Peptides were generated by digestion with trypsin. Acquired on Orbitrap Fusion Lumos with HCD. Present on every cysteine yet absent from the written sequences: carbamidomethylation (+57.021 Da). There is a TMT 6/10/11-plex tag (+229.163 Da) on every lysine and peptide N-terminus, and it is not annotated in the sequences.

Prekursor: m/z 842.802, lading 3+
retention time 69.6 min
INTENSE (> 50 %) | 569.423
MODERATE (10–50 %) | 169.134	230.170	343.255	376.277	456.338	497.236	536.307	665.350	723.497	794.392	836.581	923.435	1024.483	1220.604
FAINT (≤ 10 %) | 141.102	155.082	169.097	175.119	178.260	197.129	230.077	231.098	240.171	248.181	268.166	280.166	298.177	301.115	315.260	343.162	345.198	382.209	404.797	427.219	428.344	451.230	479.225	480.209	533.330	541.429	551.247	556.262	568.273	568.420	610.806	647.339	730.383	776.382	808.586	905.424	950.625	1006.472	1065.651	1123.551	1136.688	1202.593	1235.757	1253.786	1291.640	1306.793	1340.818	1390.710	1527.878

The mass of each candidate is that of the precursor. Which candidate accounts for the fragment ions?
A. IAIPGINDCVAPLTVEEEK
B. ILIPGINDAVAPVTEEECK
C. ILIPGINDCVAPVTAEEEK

B, that is, ILIPGINDAVAPVTEEECK. Matched ions (b and y): 3 for A, 21 for B and 9 for C.

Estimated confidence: almost certain
Ion assignments:
internal AP-CO	141.10
internal PG	155.08
internal AP	169.10
internal PV-CO	169.13
internal PV	197.13
internal ND	230.08
tag ion	230.17
internal TE	231.10
internal IPG	268.17
internal PVT-H2O	280.17
internal PVT	298.18
internal NDA	301.12
a1+	315.26
internal IND	343.16
b1+	343.26
y1+	376.28
internal PGIN	382.21
internal PVTE	427.22
a2+	428.34
b2+	456.34
internal PGIND	497.24
y2+	536.31
a3+	541.43
internal PVTEE	556.26
internal PGINDA	568.27
b3+	569.42
y8++	610.81
y3-H2O+	647.34
y3+	665.35
b5+	723.50
y4-H2O+	776.38
y4+	794.39
a6+	808.59
b6+	836.58
y5-H2O+	905.42
y5+	923.44
b7+	950.63
y6-H2O+	1006.47
y6+	1024.48
b8+	1065.65
y7+	1123.55
b9+	1136.69
y8-H2O+	1202.59
y8+	1220.60
b10+	1235.76
y9+	1291.64
b11+	1306.79
y10+	1390.71